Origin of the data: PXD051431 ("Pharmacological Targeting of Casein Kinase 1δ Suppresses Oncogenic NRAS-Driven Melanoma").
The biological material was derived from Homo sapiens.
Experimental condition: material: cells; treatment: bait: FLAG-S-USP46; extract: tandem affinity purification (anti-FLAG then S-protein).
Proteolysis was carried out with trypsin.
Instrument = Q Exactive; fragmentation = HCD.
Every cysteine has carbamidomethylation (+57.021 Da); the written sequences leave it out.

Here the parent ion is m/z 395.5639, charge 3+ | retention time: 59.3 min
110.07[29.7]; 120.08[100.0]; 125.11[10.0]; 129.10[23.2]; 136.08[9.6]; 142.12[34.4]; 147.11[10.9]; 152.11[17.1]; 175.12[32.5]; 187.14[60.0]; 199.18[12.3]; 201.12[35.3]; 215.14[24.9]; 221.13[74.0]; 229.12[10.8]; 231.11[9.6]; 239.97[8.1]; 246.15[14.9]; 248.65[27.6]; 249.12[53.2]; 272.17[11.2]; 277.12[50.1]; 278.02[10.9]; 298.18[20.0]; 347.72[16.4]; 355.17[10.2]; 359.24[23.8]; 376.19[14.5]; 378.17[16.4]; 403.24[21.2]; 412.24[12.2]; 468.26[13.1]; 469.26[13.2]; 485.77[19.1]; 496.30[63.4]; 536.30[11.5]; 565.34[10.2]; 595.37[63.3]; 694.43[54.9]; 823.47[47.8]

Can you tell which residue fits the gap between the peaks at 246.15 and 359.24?
Observed difference: 113.09. Matching residue: leucine or isoleucine (L/I). Residue mass: 113.08.

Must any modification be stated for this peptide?
Nope.

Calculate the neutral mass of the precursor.
1183.670 Da; that is (m/z − 1.00728) times 3.

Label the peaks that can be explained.
y1 at 175.12, y2 at 246.15, y3 at 359.24, y4 at 496.30, y4++ at 248.65, y5 at 595.37, y5++ at 298.18, y6 at 694.43, y6++ at 347.72, y7 at 823.47, y7++ at 412.24, y8++ at 485.77, y9++ at 536.30, b2 at 215.14, y7-H2O++ at 403.24, a2 at 187.14, int. EV-CO at 201.12, int. TF-CO at 221.13, int. EV at 229.12, int. TF-H2O at 231.11, int. TF at 249.12, int. FE at 277.12, int. FEV at 376.19, int. TFE at 378.17, imm H at 110.07, imm F at 120.08

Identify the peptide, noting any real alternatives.
LTFEVVHLAR
Confidence in the match: very strong

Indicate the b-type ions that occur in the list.
b2.

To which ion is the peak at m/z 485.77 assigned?
The signal at m/z 485.77 is annotated y8++: the last 8 residues (FEVVHLAR), charge 2+.

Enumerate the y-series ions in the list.
y1, y2, y3, y4, y5, y6, y7, y8 and y9.

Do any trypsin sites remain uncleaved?
None.